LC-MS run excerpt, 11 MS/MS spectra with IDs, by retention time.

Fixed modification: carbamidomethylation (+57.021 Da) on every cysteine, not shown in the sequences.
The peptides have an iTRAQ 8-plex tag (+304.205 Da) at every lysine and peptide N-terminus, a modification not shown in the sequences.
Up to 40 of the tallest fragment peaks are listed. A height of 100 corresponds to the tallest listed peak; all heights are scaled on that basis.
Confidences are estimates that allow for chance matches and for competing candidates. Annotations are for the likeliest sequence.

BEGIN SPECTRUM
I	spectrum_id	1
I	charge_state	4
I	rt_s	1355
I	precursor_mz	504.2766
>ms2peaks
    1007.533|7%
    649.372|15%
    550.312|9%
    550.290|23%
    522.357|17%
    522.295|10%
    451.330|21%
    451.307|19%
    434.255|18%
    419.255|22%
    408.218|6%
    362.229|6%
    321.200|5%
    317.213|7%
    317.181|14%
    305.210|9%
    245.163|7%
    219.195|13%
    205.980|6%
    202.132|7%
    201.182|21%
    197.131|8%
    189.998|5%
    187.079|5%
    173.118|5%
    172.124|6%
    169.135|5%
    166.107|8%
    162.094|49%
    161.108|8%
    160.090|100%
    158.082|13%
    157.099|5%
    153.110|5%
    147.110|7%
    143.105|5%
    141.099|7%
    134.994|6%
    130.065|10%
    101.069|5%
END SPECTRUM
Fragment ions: 550.290 [b3] | 419.255 [b2] | 522.357 [y2] | 649.372 [b4] | 522.295 [a3] | 305.210 [tag ion] | 362.229 [b1] | 101.069 [Q immonium]
Candidates, best first:
1) GGMVPVQTSTETAK 90%
Monoisotopic mass: 2013.1026 Da | Bond coverage: 5 of 13 | Source protein: Proliferation marker protein Ki-67 (Mki67, E9PVX6)

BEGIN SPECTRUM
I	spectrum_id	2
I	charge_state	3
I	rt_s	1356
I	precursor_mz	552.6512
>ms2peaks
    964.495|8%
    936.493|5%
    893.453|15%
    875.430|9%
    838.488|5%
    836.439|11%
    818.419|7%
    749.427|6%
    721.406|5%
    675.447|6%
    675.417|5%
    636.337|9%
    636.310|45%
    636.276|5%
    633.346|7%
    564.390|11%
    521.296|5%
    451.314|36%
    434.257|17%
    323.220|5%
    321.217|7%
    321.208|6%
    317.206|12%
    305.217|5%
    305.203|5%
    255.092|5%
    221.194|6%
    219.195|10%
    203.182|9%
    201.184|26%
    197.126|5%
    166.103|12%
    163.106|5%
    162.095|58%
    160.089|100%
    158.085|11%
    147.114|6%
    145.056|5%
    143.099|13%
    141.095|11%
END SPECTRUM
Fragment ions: 636.310 [b3] | 451.314 [y1] | 434.257 [b1] | 893.453 [b6] | 836.439 [b5] | 875.430 [b6-H2O] | 964.495 [b7] | 818.419 [b5-H2O] | 675.447 [y3-NH3] | 521.296 [b2] | 936.493 [a7]
Candidates, best first:
1) ESDLSGAQIK 99%
Monoisotopic mass: 1654.9351 Da | Bond coverage: 7 of 9 | Source protein: Lamin-B1 (Lmnb1, P14733)

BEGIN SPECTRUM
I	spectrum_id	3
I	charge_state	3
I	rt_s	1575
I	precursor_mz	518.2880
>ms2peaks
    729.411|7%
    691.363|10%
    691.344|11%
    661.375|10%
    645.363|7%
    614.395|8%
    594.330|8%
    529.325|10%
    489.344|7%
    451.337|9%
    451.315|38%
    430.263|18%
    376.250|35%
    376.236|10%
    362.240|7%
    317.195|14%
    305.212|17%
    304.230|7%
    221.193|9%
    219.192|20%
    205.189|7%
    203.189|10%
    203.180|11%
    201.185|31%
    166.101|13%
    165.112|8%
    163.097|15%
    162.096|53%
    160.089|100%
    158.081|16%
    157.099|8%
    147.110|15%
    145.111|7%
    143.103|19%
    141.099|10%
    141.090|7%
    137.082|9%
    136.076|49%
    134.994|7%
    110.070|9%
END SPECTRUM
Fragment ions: 136.076 [Y immonium] | 451.315 [y1] | 376.250 [b1] | 305.212 [tag ion] | 661.375 [b4] | 729.411 [y3] | 489.344 [b2]
Candidates, best first:
1) ALGDYDYK 98%
Monoisotopic mass: 1551.8394 Da | Bond coverage: 5 of 7 | Source protein: Protein phosphatase 1B (Ppm1b, P36993)

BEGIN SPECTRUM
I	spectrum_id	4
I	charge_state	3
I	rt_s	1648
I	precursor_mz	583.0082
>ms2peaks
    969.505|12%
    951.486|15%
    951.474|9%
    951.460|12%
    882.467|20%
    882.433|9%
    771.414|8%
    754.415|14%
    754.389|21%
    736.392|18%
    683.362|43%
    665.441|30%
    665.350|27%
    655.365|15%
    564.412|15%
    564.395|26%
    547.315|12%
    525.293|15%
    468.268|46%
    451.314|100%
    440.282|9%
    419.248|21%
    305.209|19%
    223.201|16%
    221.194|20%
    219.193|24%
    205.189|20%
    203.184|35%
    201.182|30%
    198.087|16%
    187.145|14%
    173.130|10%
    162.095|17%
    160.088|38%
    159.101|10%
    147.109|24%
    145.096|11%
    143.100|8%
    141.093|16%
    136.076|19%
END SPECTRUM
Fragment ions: 451.314 [y1] | 468.268 [b1] | 683.362 [b4] | 665.441 [y3] | 665.350 [b4-H2O] | 564.395 [y2] | 882.467 [b6] | 136.076 [Y immonium] | 305.209 [tag ion] | 736.392 [b5-H2O] | 951.486 [b7-H2O] | 525.293 [b2] | 655.365 [a4] | 754.415 [b5] | 969.505 [b7] | 440.282 [a1]
Candidates, best first:
1) YGGTAQSLTLK 99%
Monoisotopic mass: 1746.0137 Da | Bond coverage: 9 of 10 | Source protein: AP-2 complex subunit alpha-1 (Ap2a1, P17426)

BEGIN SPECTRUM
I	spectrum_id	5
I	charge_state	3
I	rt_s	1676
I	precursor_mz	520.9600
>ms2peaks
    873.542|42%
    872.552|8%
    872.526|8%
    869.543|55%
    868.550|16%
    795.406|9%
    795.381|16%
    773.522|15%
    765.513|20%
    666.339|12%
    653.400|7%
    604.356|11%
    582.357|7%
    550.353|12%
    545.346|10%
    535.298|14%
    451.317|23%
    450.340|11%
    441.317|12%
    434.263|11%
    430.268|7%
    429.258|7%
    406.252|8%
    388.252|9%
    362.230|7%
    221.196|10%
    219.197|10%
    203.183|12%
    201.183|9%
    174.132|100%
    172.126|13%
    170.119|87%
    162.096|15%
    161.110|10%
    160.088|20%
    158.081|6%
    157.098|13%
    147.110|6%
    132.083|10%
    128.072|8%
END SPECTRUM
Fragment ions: 451.317 [y1] | 795.381 [b4] | 535.298 [b2] | 666.339 [b3] | 406.252 [b1] | 582.357 [y2] | 653.400 [y3]
Candidates, best first:
1) TEMEIAMK 90%
Monoisotopic mass: 1559.8513 Da | Bond coverage: 7 of 7 | Source protein: RUN and FYVE domain-containing protein 1 (Rufy1, Q8BIJ7)

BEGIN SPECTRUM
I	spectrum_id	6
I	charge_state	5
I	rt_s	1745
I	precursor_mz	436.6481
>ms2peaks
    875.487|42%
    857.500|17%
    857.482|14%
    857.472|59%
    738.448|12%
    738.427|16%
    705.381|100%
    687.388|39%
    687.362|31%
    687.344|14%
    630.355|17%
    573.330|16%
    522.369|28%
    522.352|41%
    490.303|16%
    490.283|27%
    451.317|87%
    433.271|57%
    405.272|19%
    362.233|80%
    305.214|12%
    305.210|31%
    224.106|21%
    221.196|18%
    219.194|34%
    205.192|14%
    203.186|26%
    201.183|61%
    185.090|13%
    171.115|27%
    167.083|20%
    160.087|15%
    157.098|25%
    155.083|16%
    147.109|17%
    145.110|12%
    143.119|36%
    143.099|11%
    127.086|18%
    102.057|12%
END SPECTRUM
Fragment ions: 705.381 [b6] | 451.317 [y1] | 362.233 [b1] | 433.271 [b2] | 875.487 [b8] | 522.352 [y2] | 305.210 [tag ion] | 157.098 [internal PS-CO] | 405.272 [a2] | 630.355 [b5-H2O] | 738.427 [y4] | 573.330 [b4-H2O] | 857.482 [b8-H2O] | 185.090 [internal PS]
Candidates, best first:
1) GAGTGGLGLAVEGPSEAK 90%
Monoisotopic mass: 2178.2106 Da | Bond coverage: 7 of 17 | Source protein: Filamin-A (Flna, Q8BTM8)

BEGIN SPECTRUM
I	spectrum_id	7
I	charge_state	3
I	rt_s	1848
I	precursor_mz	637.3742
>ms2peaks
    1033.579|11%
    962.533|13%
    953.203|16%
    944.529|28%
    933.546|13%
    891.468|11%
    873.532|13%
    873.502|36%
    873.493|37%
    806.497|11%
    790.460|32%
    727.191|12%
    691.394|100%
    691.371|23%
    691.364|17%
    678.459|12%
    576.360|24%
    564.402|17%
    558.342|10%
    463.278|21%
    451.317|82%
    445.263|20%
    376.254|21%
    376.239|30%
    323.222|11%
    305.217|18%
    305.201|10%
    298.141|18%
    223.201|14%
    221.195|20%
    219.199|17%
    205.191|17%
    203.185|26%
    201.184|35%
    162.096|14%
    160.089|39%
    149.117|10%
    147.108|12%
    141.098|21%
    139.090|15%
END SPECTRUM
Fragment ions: 691.394 [b4] | 451.317 [y1] | 873.502 [b6-H2O] | 790.460 [b5] | 944.529 [b7-H2O] | 576.360 [b3] | 376.254 [b1] | 463.278 [b2] | 445.263 [b2-H2O] | 564.402 [y2] | 962.533 [b7] | 806.497 [y4] | 1033.579 [b8]
Candidates, best first:
1) ASIDVTAAAQNIK 99%
Monoisotopic mass: 1909.1094 Da | Bond coverage: 10 of 12

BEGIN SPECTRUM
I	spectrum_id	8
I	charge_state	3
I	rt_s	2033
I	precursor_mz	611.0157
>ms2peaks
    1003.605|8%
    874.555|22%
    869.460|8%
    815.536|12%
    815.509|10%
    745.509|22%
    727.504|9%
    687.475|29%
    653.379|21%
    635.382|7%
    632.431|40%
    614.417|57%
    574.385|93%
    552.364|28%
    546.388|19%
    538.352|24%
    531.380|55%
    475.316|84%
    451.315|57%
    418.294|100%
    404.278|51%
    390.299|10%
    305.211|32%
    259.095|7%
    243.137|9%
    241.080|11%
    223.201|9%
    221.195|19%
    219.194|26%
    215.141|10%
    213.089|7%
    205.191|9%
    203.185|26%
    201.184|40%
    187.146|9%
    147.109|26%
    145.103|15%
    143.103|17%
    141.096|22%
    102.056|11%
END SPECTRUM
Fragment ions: 574.385 [b3] | 475.316 [b2] | 451.315 [y1] | 404.278 [b1] | 687.475 [b4] | 538.352 [y2] | 653.379 [y3] | 546.388 [a3] | 815.536 [b5] | 102.056 [E immonium] | 869.460 [y5]
Candidates, best first:
1) VAVIQFSEDSK 99%
Monoisotopic mass: 1830.0348 Da | Bond coverage: 9 of 10 | Source protein: Collagen alpha-3(VI) chain (Col6a3, E9PWQ3)

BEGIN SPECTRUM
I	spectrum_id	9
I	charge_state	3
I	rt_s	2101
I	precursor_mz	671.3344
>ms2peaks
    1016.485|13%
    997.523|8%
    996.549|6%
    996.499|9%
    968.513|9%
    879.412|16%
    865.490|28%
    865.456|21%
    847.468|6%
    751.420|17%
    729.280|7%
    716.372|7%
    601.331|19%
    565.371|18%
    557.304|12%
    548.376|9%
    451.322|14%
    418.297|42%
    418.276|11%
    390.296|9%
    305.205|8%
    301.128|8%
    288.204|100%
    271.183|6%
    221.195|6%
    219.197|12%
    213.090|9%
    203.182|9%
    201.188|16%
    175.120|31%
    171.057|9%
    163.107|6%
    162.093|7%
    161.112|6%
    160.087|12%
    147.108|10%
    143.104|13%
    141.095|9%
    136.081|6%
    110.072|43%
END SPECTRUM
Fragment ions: 288.204 [y2] | 110.072 [H immonium] | 418.297 [b1] | 175.120 [y1] | 865.456 [b5] | 601.331 [y5] | 565.371 [b2] | 751.420 [b4] | 879.412 [y7] | 1016.485 [y8] | 390.296 [a1] | 996.499 [b6] | 968.513 [a6] | 301.128 [internal HY] | 716.372 [y6] | 847.468 [b5-H2O]
Candidates, best first:
1) LFEGNMHYDTPDIR 99%
Monoisotopic mass: 2010.9776 Da | Bond coverage: 10 of 13 | Source protein: Neuropilin-2 (Nrp2, O35375)

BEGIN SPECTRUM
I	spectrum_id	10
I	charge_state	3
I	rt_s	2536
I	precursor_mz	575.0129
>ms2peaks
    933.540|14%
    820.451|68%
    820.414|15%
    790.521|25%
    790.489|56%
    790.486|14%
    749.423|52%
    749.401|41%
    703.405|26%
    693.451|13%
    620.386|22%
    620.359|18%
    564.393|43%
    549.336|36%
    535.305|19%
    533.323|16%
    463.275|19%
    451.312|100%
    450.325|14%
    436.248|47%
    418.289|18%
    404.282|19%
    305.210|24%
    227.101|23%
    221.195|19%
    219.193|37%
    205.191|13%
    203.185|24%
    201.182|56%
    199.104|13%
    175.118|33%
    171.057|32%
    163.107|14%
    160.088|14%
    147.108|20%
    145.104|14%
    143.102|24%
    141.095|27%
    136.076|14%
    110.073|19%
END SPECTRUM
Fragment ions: 451.312 [y1] | 820.451 [b5] | 790.489 [y4] | 749.423 [b4] | 436.248 [b1] | 564.393 [y2] | 549.336 [b2] | 305.210 [tag ion] | 227.101 [internal PE] | 620.386 [b3] | 933.540 [b6] | 693.451 [y3]
Candidates, best first:
1) MIAEAIPELK 99%
Monoisotopic mass: 1722.0211 Da | Bond coverage: 9 of 9 | Source protein: Malate dehydrogenase, mitochondrial (Mdh2, P08249)

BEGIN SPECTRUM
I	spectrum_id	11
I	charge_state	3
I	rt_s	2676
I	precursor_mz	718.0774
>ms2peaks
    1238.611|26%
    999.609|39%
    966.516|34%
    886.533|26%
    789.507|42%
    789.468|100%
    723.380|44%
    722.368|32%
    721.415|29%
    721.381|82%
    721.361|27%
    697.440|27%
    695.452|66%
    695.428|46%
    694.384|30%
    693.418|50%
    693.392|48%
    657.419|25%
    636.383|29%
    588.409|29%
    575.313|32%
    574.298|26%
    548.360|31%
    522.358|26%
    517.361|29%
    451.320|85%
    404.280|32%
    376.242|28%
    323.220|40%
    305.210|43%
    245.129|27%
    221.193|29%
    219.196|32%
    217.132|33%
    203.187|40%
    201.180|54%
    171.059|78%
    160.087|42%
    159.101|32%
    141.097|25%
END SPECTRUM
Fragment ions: 789.468 [b5] | 451.320 [y1] | 693.418 [y4] | 305.210 [tag ion] | 999.609 [b7] | 404.280 [b1] | 517.361 [b2] | 588.409 [b3] | 886.533 [b6] | 522.358 [y2] | 657.419 [b4-H2O]
Candidates, best first:
1) VLASNPIMESIGNAK 99%
Monoisotopic mass: 2151.2183 Da | Bond coverage: 9 of 14 | Source protein: Unconventional myosin-Va (Myo5a, Q99104)

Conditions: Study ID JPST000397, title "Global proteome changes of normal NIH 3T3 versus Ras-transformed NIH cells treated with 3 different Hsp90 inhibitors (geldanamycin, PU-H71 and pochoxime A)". This sample is of Mus musculus origin. Proteins were digested with trypsin. Instrument for these spectra: TripleTOF 5600.